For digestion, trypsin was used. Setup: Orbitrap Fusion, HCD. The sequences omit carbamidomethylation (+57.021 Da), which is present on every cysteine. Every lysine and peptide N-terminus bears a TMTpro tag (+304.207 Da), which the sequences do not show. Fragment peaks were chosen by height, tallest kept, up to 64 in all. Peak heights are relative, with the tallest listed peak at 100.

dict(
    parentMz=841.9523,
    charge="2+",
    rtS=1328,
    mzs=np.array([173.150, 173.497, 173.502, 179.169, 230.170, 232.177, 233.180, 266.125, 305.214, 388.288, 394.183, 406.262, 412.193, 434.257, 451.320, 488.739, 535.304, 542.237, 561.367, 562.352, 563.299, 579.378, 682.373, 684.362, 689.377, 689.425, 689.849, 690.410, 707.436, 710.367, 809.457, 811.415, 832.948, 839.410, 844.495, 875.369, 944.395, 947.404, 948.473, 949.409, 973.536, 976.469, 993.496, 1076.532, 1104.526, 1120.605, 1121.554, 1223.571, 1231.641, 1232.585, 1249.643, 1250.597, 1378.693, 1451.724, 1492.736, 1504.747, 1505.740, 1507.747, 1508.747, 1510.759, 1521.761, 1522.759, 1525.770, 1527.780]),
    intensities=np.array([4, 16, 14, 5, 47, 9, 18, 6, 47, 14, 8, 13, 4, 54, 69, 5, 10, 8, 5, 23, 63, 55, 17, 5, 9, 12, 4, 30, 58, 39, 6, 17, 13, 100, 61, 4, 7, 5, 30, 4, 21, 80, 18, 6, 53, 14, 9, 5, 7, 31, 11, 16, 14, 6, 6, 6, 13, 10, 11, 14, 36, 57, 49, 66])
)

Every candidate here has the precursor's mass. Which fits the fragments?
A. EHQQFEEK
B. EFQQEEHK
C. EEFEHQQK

Answer: C, EEFEHQQK. Matched b and y ion counts: 4 for A, 4 for B and 15 for C.

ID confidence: very high, 99%
Annotation:
internal HQ 266.13
tag ion 305.21
internal HQQ 394.18
a1+ 406.26
b1+ 434.26
y1+ 451.32
b5++ 488.74
a2+ 535.30
internal FEHQ 542.24
y2-H2O+ 561.37
y2-NH3+ 562.35
b2+ 563.30
y2+ 579.38
a3+ 682.37
y3-H2O+ 689.43
y3-NH3+ 690.41
y3+ 707.44
b3+ 710.37
a4+ 811.42
precursor-H2O++ 832.95
b4+ 839.41
y4+ 844.50
a5+ 948.47
y5+ 973.54
b5+ 976.47
a6+ 1076.53
b6+ 1104.53
y6+ 1120.61
y7-H2O+ 1231.64
b7+ 1232.59
y7+ 1249.64